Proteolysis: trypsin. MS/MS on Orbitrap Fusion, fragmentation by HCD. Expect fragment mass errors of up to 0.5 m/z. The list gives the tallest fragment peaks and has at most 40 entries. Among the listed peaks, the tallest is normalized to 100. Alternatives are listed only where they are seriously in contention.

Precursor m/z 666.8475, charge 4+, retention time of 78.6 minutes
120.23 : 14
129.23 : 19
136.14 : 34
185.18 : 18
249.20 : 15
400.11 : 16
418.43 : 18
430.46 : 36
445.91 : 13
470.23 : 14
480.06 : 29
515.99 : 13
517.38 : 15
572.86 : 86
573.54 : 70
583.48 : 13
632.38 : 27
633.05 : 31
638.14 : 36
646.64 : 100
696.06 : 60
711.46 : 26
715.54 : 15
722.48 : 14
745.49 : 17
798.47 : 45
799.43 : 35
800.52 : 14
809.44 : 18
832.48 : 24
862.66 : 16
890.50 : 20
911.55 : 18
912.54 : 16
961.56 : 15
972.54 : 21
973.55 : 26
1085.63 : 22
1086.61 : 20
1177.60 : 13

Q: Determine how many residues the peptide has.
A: 24 residues in total.

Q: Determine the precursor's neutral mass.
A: Applying (m/z − 1.00728) × 4 yields 2663.361 Da.

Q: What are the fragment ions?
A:
  418.43 y4
  517.38 y5
  745.49 y7
  832.48 y8
  961.56 y9
  1177.60 y11
  638.14 y12(2+)
  722.48 b6
  430.46 b7(2+)
  480.06 b8(2+)
  572.86 b10(2+)
  646.64 b11(2+)
  696.06 b12(2+)
  809.44 y15-H2O(2+)
  129.23 a1 or y1-H2O
  120.23 immonium F
  136.14 immonium Y

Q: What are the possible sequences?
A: RAYLFAHVADFVPSEESDLVGTLK (0.99)